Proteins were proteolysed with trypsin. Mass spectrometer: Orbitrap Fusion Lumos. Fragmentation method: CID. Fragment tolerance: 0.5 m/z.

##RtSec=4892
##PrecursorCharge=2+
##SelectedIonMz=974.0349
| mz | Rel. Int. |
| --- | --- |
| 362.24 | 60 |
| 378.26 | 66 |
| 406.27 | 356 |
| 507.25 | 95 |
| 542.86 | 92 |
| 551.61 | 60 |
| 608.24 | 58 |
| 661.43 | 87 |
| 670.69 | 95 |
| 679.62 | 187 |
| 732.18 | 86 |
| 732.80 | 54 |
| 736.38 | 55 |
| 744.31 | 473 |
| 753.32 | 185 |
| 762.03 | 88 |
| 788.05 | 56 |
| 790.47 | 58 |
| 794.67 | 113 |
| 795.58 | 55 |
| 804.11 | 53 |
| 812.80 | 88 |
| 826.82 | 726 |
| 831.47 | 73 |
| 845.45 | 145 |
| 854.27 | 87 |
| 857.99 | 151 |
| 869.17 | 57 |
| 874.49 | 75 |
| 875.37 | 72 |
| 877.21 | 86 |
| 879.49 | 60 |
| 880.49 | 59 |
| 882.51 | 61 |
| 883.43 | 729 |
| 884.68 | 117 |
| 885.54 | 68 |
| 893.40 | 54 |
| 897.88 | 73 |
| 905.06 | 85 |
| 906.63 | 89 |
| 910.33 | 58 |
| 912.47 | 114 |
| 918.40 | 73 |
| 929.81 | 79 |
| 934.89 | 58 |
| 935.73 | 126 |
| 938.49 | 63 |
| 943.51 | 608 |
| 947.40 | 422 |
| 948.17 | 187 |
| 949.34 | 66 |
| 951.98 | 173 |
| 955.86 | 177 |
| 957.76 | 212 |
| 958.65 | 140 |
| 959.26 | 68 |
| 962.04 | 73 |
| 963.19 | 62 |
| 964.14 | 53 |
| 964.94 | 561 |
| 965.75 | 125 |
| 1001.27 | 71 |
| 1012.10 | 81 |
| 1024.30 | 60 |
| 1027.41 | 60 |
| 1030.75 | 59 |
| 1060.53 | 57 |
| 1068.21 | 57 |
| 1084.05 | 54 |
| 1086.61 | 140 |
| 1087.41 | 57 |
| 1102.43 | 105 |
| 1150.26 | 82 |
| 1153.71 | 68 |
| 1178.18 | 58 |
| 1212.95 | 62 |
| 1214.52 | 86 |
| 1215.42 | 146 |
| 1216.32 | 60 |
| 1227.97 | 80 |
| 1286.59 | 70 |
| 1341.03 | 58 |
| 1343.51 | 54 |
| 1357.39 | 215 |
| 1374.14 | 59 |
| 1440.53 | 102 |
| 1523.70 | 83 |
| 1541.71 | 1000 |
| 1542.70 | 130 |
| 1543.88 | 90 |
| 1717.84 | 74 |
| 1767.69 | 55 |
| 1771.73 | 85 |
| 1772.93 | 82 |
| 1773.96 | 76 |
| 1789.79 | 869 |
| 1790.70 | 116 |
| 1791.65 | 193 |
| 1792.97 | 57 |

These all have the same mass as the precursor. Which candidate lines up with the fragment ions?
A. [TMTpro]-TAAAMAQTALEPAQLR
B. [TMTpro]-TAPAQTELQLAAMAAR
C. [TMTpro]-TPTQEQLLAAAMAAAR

C, i.e. [TMTpro]-TPTQEQLLAAAMAAAR. For the b and y ions, the match counts are 7 for A, 8 for B and 14 for C.

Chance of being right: 0.99
Explained peaks:
378.26	a_1+
406.27	b_1+
661.43	y_7+
732.18	y_8+ or b_4+
845.45	y_9+
964.94	precursor-H2O++
1086.61	y_11+
1087.41	y_11+ isotope
1102.43	b_7+
1215.42	y_12+ or b_8+
1286.59	b_9+
1343.51	y_13+
1523.70	y_15-H2O+
1541.71	y_15+
1542.70	y_15+ isotope